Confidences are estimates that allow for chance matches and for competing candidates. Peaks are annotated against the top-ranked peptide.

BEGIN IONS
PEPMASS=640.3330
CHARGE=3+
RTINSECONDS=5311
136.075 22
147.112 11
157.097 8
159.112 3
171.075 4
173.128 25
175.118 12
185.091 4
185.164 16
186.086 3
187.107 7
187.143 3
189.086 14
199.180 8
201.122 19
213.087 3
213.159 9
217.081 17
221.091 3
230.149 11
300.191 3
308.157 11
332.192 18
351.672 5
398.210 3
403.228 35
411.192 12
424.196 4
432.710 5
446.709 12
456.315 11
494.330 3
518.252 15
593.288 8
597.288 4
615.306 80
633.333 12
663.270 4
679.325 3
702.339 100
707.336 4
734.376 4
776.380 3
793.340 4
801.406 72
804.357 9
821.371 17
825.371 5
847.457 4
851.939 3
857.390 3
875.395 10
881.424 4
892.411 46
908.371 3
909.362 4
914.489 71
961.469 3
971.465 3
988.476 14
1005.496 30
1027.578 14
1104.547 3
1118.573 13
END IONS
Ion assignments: {"y8": 702.34, "y7": 615.31, "y9": 801.41, "y10": 914.49, "b8": 892.41, "y5": 403.23, "b9": 1005.50, "y2-NH3": 201.12, "y4": 332.19, "b7": 821.37, "internal-TD": 217.08, "internal-LV-CO": 185.16, "y6": 518.25, "y11": 1027.58, "b9-NH3": 988.48, "internal-TD-CO": 189.09, "b10": 1118.57, "b8++": 446.71, "b7++": 411.19, "y1": 147.11, "b2": 230.15, "y7++": 308.16, "internal-LV": 213.16, "b5": 593.29, "b3-H2O++": 157.10, "internal-VS": 187.11, "y8++": 351.67, "b6": 707.34, "internal-SP": 185.09, "internal-LVS": 300.19, "internal-PD": 213.09, "internal-VS-CO": 159.11, "internal-NA": 186.09}
Proposed peptide: TKTDFNNAILVSPDAGGAK [99%]
Theoretical neutral mass: 1917.9796 Da
Mass error: -1.3 ppm
Explained intensity: 79%
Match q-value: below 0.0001
Taxon: Saccharomyces cerevisiae
Measured neutral mass: 1917.977 Da
Order not fixed by the main ion series: T1-K2, T3-F5, G16-A18

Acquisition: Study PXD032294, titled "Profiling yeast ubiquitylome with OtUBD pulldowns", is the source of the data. Sample organism: Saccharomyces cerevisiae. Digestion of the proteins employed trypsin. Instrument for these spectra: Q Exactive.